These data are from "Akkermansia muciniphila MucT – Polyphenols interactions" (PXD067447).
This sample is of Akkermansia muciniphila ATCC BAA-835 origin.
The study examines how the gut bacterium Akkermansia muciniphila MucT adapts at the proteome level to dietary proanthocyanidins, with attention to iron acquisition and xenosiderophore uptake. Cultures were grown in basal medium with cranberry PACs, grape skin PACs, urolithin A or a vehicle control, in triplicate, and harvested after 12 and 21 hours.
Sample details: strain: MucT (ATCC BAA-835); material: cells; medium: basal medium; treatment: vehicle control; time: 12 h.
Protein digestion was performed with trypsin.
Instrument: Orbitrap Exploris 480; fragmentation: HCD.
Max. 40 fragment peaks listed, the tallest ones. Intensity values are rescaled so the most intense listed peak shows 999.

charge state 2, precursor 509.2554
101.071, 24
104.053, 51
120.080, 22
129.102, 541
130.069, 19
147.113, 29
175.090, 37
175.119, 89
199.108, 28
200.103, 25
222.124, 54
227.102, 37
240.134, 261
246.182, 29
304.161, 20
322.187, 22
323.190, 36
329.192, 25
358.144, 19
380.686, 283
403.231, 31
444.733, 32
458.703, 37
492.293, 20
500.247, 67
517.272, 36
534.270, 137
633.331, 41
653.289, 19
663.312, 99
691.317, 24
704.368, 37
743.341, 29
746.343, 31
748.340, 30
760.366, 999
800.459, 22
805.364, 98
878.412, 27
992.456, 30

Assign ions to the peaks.
760.366,y6
380.686,y6 2+
240.134,b2-H2O
534.270,y4
663.312,y5
175.119,y1
500.247,precursor-H2O 2+
104.053,M immonium
227.102,internal PE
444.733,y7 2+
403.231,y3
743.341,y6-NH3
199.108,internal PE-CO
304.161,y2
358.144,internal PEM

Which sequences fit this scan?
EKPEMVER
Confidence: 99%
Competing matches: none

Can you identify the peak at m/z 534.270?
Ion: y4. m/z: 534.270. Corresponds to the last 4 residues (MVER), charge 1+.

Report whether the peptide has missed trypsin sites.
Missed sites: 0.